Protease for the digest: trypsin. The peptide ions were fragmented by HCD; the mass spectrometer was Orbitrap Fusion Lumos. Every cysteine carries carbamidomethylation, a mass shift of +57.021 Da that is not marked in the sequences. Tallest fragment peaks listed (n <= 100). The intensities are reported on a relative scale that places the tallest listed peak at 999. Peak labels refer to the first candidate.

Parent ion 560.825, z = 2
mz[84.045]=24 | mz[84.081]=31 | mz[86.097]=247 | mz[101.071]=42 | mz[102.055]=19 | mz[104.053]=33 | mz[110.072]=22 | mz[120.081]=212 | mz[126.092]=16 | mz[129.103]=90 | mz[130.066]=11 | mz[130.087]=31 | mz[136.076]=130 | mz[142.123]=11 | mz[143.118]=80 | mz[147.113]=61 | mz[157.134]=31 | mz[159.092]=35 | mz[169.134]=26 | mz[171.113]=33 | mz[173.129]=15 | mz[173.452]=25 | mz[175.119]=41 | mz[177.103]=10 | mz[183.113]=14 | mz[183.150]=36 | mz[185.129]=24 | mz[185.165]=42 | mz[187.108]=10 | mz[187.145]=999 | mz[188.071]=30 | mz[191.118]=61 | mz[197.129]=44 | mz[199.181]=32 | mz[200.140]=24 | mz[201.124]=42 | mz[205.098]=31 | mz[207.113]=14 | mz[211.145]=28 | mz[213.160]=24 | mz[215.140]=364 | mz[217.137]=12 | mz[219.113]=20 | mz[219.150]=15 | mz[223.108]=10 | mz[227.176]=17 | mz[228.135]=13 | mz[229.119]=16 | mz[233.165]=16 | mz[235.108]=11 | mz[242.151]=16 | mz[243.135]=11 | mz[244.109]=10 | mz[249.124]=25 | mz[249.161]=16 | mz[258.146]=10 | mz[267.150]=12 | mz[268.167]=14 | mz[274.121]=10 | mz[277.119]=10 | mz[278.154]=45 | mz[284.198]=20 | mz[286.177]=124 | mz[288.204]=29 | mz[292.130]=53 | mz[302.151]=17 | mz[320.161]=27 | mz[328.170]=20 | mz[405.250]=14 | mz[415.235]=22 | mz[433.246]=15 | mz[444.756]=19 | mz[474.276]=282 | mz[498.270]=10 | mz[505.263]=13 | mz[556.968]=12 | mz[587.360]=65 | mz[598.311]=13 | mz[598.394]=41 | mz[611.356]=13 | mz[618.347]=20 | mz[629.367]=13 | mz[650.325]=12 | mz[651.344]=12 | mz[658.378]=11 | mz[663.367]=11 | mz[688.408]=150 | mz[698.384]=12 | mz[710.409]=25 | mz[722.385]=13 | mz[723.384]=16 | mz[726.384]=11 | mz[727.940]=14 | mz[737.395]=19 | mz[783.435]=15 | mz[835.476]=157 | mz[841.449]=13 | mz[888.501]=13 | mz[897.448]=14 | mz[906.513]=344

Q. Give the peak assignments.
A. 147.113 = y1 | 278.154 = y2 | 474.276 = y4 | 587.360 = y5 | 688.408 = y6 | 835.476 = y7 | 906.513 = y8 | 215.140 = b2 | 286.177 = b3 | 433.246 = b4 | 129.103 = y1-H2O | 130.087 = y1-NH3 | 888.501 = y8-H2O | 444.756 = y8-H2O++ | 197.129 = b2-H2O | 268.167 = b3-H2O | 415.235 = b4-H2O | 629.367 = b6-H2O | 187.145 = a2 | 405.250 = a4 | 157.134 = internal-LA-CO | 183.150 = internal-LP-CO | 185.129 = internal-LA | 191.118 = internal-AF-CO | 211.145 = internal-LP | 219.113 = internal-AF | 249.124 = internal-FT | 302.151 = internal-AFT-H2O | 320.161 = internal-AFT | 328.170 = internal-PVM | 84.081 = immonium K-NH3 | 86.097 = immonium L/I | 104.053 = immonium M | 120.081 = immonium F

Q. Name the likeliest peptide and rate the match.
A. TLAFTLPVMK
P(correct): 0.99